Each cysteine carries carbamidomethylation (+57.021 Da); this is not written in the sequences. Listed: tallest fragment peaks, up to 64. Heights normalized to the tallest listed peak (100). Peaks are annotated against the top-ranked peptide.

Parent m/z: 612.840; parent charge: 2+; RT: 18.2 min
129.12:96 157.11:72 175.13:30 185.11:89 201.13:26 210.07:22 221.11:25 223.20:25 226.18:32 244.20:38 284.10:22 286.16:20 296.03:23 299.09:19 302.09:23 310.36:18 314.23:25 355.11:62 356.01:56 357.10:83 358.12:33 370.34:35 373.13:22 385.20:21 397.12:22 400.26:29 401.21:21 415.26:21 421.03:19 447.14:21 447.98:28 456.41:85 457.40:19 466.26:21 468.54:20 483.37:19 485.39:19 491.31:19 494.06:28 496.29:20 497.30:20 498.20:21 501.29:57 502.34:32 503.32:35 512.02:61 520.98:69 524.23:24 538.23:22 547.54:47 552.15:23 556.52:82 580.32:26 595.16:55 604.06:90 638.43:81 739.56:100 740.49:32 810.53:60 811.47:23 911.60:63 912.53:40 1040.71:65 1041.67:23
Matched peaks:
* 129.12 = y1-H2O+
* 157.11 = a2+
* 185.11 = b2+
* 226.18 = y2-H2O+
* 244.20 = y2+
* 286.16 = a3+
* 296.03 = b3-H2O+
* 314.23 = b3+
* 370.34 = y6++
* 400.26 = y3+
* 415.26 = b4+
* 456.41 = y8++
* 483.37 = y4-H2O+
* 501.29 = y4+
* 520.98 = y9++
* 556.52 = y10++
* 604.06 = prec-H2O++
* 638.43 = y5+
* 739.56 = y6+
* 740.49 = y6+ 13C
* 810.53 = y7+
* 811.47 = y7+ 13C
* 911.60 = y8+
* 912.53 = y8+ 13C
* 1040.71 = y9+
* 1041.67 = y9+ 13C
Best match: LAETATHTRPK
Assignment confidence: 99%
Matched intensity: 55%
Bonds covered: 9 of 10
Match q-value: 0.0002
Source protein: Uncharacterized protein (Tb11.02.4760, Q384X8)
Residues: 575-585
Protein's organism: Trypanosoma brucei
Neutral mass: 1223.665 Da
Stretches of unproven order: P10-K11

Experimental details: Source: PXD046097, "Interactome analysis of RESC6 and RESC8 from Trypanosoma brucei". The sample comes from Trypanosoma brucei. Biotin labelling (100 µM, 20 min), mitochondrial isolation, streptavidin bead pulldown, SDS-aided on-bead precipitation and trypsin digestion; nano-LC on a 65 cm CSH C18 column, Orbitrap Fusion Lumos, DDA with HCD and ion trap MS2. Sample conditions: strain: procyclic form 29-13; material: mitochondrial extract; extract: streptavidin pulldown of biotinylated proteins; genotype: RESC8-TurboID, RESC14 RNAi. Enzyme: trypsin. The mass spectrometer used was Orbitrap Fusion Lumos, with HCD as the fragmentation method. MS2 resolution: low (0.5 m/z tolerance).